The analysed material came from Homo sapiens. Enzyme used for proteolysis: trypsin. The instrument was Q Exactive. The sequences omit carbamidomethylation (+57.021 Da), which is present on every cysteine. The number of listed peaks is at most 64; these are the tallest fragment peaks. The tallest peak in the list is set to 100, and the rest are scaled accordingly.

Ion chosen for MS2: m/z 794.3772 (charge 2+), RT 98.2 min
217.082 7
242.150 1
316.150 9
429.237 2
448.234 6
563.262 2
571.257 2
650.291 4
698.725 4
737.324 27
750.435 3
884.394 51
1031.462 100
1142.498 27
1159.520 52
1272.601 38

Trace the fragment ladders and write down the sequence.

Converting the precursor at m/z 794.3772 (2+) to neutral mass gives 1586.740 Da.

y ladder, read from the C-terminal end, beginning with water plus a proton (19.018):
y 448.234: +429.216 = a stretch that the mass alone does not identify
y 563.262: +115.028 = D
y 650.291: +87.029 = S
y 737.324: +87.033 = S
y 884.394: +147.070 = F
y 1031.462: +147.068 = F
y 1159.520: +128.058 = Q
y 1272.601: +113.081 = L/I
Remaining mass between the last y ion and MH+: 315.15 = a stretch that the mass alone does not identify

Reading from the N-terminal end, the b series starts at a proton (1.007):
b2 217.082: +216.075 = tentatively D + T, or E + S, order unknown
b3 316.150: +99.068 = V
b4 429.237: +113.087 = L/I

These steps get as far as [216.075 Da]VLQFFSSD[429.216 Da], leaving the gaps open. L is written for L/I.

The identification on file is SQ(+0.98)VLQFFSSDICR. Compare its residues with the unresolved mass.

216.075 = SQ(+0.98) (calculated 216.075)
429.216 = IC(+57.02)R (calculated 429.216)
The whole peptide comes to 1586.740 Da, against 1586.740 measured.

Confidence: 0.98
Peak annotations: 217.082 [b2], 242.150 [int. LQ], 316.150 [b3], 429.237 [b4], 448.234 [y3], 563.262 [y4], 571.257 [y9-H2O 2+], 650.291 [y5], 737.324 [y6], 884.394 [y7], 1031.462 [y8], 1142.498 [y9-NH3], 1159.520 [y9], 1272.601 [y10]